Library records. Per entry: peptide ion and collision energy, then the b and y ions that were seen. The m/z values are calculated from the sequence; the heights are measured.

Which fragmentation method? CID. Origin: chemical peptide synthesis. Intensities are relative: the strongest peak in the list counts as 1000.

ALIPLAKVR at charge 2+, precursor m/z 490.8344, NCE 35
[175.119,20] (y1) | [185.128,130] (b2) | [274.187,20] (y2) | [293.705,10] (y5++) |
[298.213,90] (b3) | [342.232,920] (y6++) | [398.774,410] (y7++) | [402.282,20] (y3) |
[455.316,10] (y8++) | [473.319,110] (y4) | [579.386,10] (b6) | [586.404,30] (y5) |
[683.456,1000] (y6) | [796.540,50] (y7) | [806.550,10] (b8)

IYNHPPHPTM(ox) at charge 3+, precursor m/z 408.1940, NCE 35
[166.053,50] (y1) | [264.632,30] (b4++) | [267.101,20] (y2) | [277.155,60] (b2) |
[348.163,170] (y6++) | [364.154,220] (y3) | [391.198,30] (b3) | [416.692,80] (y7++) |
[430.214,140] (b7++) | [473.714,550] (y8++) | [478.741,30] (b8++) | [501.213,10] (y4) |
[528.257,60] (b4) | [529.264,170] (b9++) | [555.245,1000] (y9++) | [695.318,70] (y6)

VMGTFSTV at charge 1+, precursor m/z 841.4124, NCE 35
[288.138,149] (b3) | [306.166,64] (y3) | [389.185,128] (b4) | [453.234,277] (y4) |
[536.254,979] (b5) | [554.282,149] (y5) | [611.304,426] (y6) | [623.286,319] (b6) |
[724.333,1000] (b7) | [742.344,362] (y7)

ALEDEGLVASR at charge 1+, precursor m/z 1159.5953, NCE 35
[602.362,360] (y6) | [615.262,10] (b6) | [728.346,30] (b7) | [731.405,1000] (y7) |
[827.415,10] (b8) | [846.432,330] (y8) | [975.474,40] (y9)